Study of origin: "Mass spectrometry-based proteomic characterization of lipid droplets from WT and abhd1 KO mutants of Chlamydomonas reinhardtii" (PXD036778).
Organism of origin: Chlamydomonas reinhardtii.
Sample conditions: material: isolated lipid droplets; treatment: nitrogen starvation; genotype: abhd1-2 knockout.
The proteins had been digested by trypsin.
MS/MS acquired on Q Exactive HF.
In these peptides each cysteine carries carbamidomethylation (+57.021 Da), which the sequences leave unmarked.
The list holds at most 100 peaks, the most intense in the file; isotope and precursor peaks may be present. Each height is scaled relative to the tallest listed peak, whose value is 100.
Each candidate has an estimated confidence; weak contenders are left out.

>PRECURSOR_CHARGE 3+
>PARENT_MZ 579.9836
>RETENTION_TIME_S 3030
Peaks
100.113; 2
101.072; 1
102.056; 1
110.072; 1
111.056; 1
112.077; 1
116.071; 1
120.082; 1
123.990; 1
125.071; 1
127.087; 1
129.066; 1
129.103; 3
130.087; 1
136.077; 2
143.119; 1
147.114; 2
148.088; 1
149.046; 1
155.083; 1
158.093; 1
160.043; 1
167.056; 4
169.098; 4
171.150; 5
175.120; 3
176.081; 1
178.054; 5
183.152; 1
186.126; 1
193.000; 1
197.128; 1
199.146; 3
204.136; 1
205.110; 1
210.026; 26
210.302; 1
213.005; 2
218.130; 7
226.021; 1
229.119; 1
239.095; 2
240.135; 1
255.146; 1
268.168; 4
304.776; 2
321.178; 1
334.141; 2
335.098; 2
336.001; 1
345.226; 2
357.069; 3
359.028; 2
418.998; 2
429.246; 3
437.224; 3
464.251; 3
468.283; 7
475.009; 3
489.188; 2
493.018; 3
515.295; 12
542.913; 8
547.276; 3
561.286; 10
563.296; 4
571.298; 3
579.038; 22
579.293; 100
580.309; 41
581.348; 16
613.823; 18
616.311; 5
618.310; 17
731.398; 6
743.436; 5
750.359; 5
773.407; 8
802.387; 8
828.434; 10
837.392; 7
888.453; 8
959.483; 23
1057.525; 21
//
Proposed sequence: VVEAIPAVADEKSPQGK, very strong, 99%
Modified residues: none | Chemical formula: C76H128N20O26 | Theoretical neutral mass: 1736.9309 Da | Precursor error: -1.1 ppm | Taxon: Chlamydomonas reinhardtii | Precursor neutral mass: 1736.929 Da
Annotated peaks: [(959.483, "y9"), (613.823, "y12(2+)"), (773.407, "y7"), (888.453, "y8"), (171.150, "a2"), (268.168, "PAV internal"), (429.246, "y4"), (129.103, "y1-H2O"), (199.146, "b2"), (147.114, "y1"), (130.087, "y1-NH3"), (204.136, "y2"), (186.126, "y2-H2O"), (102.056, "immonium E"), (101.072, "immonium Q")]